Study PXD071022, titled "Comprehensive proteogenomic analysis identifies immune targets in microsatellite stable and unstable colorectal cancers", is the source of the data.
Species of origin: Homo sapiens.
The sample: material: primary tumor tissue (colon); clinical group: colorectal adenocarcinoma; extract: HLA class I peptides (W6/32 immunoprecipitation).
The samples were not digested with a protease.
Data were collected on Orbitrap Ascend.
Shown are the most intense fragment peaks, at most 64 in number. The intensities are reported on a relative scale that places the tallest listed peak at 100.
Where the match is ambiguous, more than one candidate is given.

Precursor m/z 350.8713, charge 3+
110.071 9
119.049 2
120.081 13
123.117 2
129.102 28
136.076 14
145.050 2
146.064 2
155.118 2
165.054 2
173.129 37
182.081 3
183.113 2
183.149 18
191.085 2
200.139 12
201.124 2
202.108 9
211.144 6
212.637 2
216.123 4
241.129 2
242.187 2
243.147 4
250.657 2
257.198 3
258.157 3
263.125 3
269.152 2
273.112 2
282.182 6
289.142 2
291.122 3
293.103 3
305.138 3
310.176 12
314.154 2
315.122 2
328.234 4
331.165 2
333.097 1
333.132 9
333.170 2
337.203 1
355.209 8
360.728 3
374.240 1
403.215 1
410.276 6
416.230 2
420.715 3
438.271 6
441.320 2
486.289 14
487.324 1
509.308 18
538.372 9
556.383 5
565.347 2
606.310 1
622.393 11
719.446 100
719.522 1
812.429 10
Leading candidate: MSLPIAKKY
P(correct): 99%
Mods: none
Precursor error: -2.2 ppm
Bond coverage: 6 of 8
Order not shown by the fragments: M1-L3
Peak annotations:
| m/z | ion |
|---|---|
| 136.08 | imm Y |
| 182.08 | y1 |
| 191.09 | a2 |
| 282.18 | int. PIA |
| 310.18 | y2 |
| 314.15 | b3-H2O |
| 328.23 | int. AKK |
| 410.28 | int. PIAK |
| 438.27 | y3 |
| 441.32 | int. IAKK |
| 509.31 | y4 |
| 538.37 | int. PIAKK |
| 622.39 | y5 |
| 719.45 | y6 |